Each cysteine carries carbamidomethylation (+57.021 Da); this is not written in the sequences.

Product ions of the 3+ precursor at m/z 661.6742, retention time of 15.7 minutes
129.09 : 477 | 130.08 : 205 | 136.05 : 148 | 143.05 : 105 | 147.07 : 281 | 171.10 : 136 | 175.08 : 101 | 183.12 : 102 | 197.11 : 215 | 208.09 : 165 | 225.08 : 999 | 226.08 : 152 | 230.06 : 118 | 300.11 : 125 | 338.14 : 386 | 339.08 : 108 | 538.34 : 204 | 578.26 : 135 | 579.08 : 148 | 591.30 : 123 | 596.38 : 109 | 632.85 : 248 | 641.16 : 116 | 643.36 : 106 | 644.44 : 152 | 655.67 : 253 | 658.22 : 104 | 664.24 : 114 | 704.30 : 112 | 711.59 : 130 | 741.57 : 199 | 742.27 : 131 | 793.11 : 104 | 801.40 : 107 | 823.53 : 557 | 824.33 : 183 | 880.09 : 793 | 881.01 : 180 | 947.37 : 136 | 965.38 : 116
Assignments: 147.07 (y(1) +K) | 591.30 (y(5)) | 704.30 (y(6) +I) | 947.37 (y(8) +DK) | 538.34 (y(9) 2+ +K) | 742.27 (y(12) 2+ +YED) | 823.53 (y(13) 2+ +Y) | 880.09 (y(14) 2+ +L) | 632.85 (y(15) 3+ +H) | 225.08 (b(2) +SH) | 338.14 (b(3) +L) | 664.24 (b(5) +YY) | 129.09 (y(1)-H2O) | 197.11 (a(2)) | 655.67 (parent-H2O 3+) | 136.05 (Y immonium)
Call: SHLYYEDKDKITETLK, 99%
Modified residues: none | Calculated monoisotopic mass: 1981.9997 Da | Share of listed intensity explained: 62% | Organism: Drosophila melanogaster | Neutral mass: 1982.001 Da | Order taken from the database: E6-D7, D9-K10, T12-L15

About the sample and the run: Organisms in this study: Drosophila melanogaster and Homo sapiens. Experimental condition: strain: S2. Peptides were generated by digestion with trypsin. Analysis was carried out on Orbitrap Fusion. Fragment masses are of low resolution, good to about 0.5 m/z.